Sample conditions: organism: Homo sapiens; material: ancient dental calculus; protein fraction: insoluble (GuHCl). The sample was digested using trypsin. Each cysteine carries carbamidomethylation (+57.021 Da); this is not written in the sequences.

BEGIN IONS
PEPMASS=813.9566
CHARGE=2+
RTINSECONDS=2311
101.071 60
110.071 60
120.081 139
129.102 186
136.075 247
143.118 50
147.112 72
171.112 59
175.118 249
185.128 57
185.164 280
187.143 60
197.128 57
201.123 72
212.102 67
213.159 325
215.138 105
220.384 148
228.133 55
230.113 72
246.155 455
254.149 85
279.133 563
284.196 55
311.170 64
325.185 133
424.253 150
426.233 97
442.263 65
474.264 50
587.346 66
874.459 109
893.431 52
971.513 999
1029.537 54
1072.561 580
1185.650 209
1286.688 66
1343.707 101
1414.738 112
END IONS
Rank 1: VLAGTITPGTELIN[Deamidated]AR (prob. 99%)
Mods: deamidation on N14 | Chemical formula: C71H123N19O24 | Monoisotopic mass: 1625.8988 Da | Explained intensity: 66% | Bond coverage: 11 of 15 | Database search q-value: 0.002 | Neutral mass: 1625.899 Da | Order not fixed by the main ion series: V1-L2, G9-E11, I13-N14
Identified fragments: 971.513 [y9+], 1072.561 [y10+], 246.155 [y2+], 213.159 [b2+], 185.164 [a2+], 175.118 [y1+], 1185.650 [y11+], 424.253 [b5-H2O+], 1414.738 [y14+], 874.459 [y8+], 215.138 [int TI], 1343.707 [y13+], 230.113 [int AGT], 212.102 [int AGT-H2O], 587.346 [y5+], 1286.688 [y12+], 442.263 [b5+], 187.143 [int TI-CO], 197.128 [int TI-H2O], 185.128 [int LA], 284.196 [b3+], 474.264 [y4+]